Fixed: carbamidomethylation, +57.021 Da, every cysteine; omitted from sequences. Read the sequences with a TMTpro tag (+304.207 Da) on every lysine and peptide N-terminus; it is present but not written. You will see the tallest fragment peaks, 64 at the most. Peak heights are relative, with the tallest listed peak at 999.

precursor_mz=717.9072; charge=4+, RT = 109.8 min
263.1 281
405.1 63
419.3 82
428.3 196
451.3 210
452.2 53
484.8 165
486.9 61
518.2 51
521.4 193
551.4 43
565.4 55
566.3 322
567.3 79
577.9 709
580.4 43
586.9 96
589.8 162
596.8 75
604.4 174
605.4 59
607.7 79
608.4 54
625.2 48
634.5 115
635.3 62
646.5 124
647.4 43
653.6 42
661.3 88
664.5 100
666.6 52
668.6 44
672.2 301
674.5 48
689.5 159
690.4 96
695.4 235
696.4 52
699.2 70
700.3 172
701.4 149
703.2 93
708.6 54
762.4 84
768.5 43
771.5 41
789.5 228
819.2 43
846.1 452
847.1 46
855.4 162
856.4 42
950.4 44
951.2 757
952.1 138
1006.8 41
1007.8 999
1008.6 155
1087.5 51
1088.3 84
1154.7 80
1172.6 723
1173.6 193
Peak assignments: 451.3 = y1, 566.3 = y2, 695.4 = y3, 855.4 = y4, 428.3 = y4^2, 484.8 = y5^2, 589.8 = y7^2, 646.5 = y8^2, 771.5 = y10^2, 703.2 = y15^3, 762.4 = b5, 664.5 = b10^2, 789.5 = b12^2, 846.1 = b13^2, 951.2 = b15^2, 1007.8 = b16^2, 950.4 = y5-H2O, 419.3 = a2, 452.2 = y1 isotope, 567.3 = y2 isotope, 696.4 = y3 isotope, 856.4 = y4 isotope
Proposed peptides:
#1 AADAEPLEIILHLPLLCEDK	0.90
Modified residues: only the fixed ones
Mass error: +1.2 ppm
Bonds covered: 9 of 19
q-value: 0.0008
Measured neutral mass: 2867.600 Da
Stretches of unproven order: A1-E5, P6-I10, L11-H12, P14-L15

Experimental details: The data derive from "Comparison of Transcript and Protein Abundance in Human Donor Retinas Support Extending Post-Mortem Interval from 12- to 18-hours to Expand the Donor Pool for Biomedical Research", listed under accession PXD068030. The sample analysed here came from Homo sapiens. Conditions of this sample: material: retina (macular punch inferior to fovea); mixed in multiplex: post-mortem interval 12 h and 18 h, 7 donors; fraction: high pH fraction 30% acetonitrile. Proteolysis: trypsin. Fragmentation: CID; instrument: Orbitrap Eclipse. Fragment m/z values are accurate only to about 0.5.